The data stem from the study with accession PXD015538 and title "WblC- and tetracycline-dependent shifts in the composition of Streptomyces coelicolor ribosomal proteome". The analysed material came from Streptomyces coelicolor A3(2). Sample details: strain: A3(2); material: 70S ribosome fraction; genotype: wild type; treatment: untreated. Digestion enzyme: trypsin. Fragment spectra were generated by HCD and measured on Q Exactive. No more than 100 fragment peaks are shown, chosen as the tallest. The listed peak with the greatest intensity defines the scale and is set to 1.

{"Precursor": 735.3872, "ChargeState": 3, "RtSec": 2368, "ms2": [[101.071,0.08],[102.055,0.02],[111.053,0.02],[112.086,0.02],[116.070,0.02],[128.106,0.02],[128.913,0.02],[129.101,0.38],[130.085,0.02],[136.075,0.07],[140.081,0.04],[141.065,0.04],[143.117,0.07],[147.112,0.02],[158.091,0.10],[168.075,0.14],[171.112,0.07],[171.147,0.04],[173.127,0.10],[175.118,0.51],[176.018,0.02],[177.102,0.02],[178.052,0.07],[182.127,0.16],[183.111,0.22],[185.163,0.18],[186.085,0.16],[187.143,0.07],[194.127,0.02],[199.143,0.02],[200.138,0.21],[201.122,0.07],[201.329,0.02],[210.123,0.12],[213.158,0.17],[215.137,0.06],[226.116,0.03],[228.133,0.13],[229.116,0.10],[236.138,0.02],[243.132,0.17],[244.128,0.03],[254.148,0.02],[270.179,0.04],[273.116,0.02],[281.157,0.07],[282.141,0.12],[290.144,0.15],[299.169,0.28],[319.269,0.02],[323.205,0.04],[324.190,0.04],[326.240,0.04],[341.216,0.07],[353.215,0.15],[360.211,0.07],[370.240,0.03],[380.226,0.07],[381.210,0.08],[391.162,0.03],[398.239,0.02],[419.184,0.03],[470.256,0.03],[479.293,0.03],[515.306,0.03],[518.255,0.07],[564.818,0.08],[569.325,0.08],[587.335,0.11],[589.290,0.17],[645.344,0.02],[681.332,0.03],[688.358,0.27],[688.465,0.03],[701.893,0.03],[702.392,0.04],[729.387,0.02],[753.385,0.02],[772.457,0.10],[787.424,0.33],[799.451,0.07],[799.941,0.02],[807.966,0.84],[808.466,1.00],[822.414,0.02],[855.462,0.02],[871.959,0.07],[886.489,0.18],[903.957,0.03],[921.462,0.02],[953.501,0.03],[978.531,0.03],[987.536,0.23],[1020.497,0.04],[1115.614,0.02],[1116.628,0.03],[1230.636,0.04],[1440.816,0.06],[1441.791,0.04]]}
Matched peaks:
175.12 y1 +R
290.14 y2 +D
419.18 y3 +E
518.26 y4 +V
589.29 y5 +A
688.36 y6 +V
787.42 y7 +V
886.49 y8 +V
987.54 y9 +T
903.96 y16 2+
953.50 y17 2+ +V
186.09 b2 +QG
299.17 b3 +L
398.24 b4 +V
273.12 y2-NH3
1441.79 y13-CH4SO
871.96 y16-CH4SO 2+
168.08 b2-H2O
281.16 b3-H2O
282.14 b3-NH3
380.23 b4-H2O
381.21 b4-NH3
479.29 b5-H2O
101.07 a1
158.09 a2
370.24 a4
729.39 precursor-H2O 3+
270.18 internal GLV
391.16 internal DKM(ox)
102.06 imm E
112.09 imm R-NH3
Shortlist:
* QGLVVSDKM(ox)DKTVVVAVEDR [99%]
Theoretical neutral mass: 2203.1518 Da; Precursor mass error: -5.5 ppm; Explained intensity: 36%; Bond coverage: 12 of 19; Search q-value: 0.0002